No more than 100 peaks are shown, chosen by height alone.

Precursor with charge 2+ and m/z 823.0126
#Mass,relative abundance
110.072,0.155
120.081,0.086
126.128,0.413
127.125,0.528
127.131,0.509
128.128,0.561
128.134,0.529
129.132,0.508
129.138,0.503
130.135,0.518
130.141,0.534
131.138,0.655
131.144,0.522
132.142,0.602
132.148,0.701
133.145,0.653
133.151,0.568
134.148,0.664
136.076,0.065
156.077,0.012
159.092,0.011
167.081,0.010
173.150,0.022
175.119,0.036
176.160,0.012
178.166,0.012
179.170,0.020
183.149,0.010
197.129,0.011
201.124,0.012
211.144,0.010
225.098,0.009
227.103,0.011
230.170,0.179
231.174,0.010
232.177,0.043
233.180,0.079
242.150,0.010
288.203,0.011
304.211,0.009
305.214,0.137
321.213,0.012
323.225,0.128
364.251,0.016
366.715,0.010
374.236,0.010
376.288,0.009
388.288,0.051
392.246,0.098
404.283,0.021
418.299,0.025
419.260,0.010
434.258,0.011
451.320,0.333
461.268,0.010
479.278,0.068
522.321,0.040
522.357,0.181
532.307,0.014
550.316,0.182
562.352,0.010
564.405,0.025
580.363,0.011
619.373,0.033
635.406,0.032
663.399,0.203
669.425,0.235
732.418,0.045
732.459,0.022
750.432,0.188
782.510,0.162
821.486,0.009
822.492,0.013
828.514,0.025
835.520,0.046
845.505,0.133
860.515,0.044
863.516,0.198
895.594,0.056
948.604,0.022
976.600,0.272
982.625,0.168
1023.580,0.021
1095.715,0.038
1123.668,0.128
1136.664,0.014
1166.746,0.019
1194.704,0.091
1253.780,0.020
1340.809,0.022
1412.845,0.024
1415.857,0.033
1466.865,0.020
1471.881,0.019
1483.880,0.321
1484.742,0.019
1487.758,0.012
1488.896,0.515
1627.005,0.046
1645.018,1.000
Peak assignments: 451.320 is y1 +K[TMTpro]; 522.357 is y2 +A; 669.425 is y3 +F; 782.510 is y4 +L; 895.594 is y5 +L; 982.625 is y6 +S; 1095.715 is y7 +I; 1166.746 is y8 +A; 1253.780 is y9 +S; 392.246 is b1 +[TMTpro]-S; 479.278 is b2 +S; 550.316 is b3 +A; 663.399 is b4 +I; 750.432 is b5 +S; 863.516 is b6 +L; 976.600 is b7 +L; 1123.668 is b8 +F; 1194.704 is b9 +A; 461.268 is b2-H2O; 532.307 is b3-H2O; 732.418 is b5-H2O; 845.505 is b6-H2O; 364.251 is a1; 522.321 is a3; 635.406 is a4; 835.520 is a6; 948.604 is a7; 1645.018 is p; 201.124 is internal IS; 120.081 is Imm-F; 305.214 is cleaved tag; 126.128 is tag reporter; 127.125 is tag reporter; 127.131 is tag reporter; 128.128 is tag reporter; 128.134 is tag reporter; 129.132 is tag reporter; 129.138 is tag reporter; 130.135 is tag reporter; 130.141 is tag reporter; 131.138 is tag reporter; 131.144 is tag reporter; 132.142 is tag reporter; 132.148 is tag reporter; 133.145 is tag reporter; 133.151 is tag reporter; 134.148 is tag reporter
Suggested sequence: [TMTpro]-SSAISLLFAK[TMTpro]
Confidence: near certain
Error: -0.1 ppm | Intensity explained: 85% | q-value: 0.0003 | From protein: Elongation factor-like 1 (EFL1, A0A9F5J113) | Position in protein: 72-81 | Residues whose order the peaks leave open: none

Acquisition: Organism of origin: Python bivittatus. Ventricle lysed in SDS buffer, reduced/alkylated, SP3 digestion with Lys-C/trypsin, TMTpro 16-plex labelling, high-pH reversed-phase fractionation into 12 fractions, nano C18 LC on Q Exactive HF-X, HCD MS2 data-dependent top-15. Conditions of this sample: material: heart ventricle tissue; mixed: pooled feeding timepoints (TMT multiplex). Protease: trypsin. The instrument in this experiment was Q Exactive HF-X. These are deconvoluted peaks, so an ion of higher charge, the precursor included, can appear at its 1+ m/z.